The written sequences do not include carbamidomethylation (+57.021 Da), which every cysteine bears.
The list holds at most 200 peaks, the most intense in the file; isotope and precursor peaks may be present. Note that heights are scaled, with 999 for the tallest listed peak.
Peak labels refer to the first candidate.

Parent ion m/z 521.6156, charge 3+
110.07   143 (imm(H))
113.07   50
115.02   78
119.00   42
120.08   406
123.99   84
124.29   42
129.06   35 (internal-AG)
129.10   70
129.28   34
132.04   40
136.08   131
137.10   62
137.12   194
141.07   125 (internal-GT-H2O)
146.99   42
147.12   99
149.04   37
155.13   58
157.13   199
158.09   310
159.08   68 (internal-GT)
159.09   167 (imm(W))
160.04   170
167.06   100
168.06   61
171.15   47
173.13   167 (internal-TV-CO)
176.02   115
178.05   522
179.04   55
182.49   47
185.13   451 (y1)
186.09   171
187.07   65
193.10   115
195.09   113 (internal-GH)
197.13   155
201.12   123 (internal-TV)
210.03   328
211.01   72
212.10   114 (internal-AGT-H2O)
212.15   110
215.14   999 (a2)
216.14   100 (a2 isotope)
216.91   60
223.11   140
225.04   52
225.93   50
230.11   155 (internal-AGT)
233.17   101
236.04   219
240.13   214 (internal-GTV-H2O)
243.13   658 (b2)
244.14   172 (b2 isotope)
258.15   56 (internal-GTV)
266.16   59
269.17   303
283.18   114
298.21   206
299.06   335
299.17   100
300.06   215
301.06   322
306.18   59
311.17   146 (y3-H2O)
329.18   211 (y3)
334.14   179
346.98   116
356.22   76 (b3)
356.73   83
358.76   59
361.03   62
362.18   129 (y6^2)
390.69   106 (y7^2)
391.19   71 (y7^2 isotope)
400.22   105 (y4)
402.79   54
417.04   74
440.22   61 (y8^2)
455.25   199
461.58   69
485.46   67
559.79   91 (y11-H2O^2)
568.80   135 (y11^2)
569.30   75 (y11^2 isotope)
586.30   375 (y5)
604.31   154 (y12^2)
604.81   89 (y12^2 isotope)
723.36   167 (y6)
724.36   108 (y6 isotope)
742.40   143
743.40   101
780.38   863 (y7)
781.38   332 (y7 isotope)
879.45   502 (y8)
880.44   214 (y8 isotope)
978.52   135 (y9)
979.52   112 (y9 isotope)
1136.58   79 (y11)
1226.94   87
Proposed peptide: LEIAGTVVGHWAGSR(+10.01) (0.99)
Modified residues: a heavy SILAC label on R15; Monoisotopic mass: 1561.8240 Da; Mass error: +0.6 ppm; Explained intensity: 51%; Organism: Homo sapiens; Neutral mass: 1561.825 Da

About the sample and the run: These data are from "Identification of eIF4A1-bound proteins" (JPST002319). The sample derives from Homo sapiens. Enzyme: trypsin. Run on Q Exactive.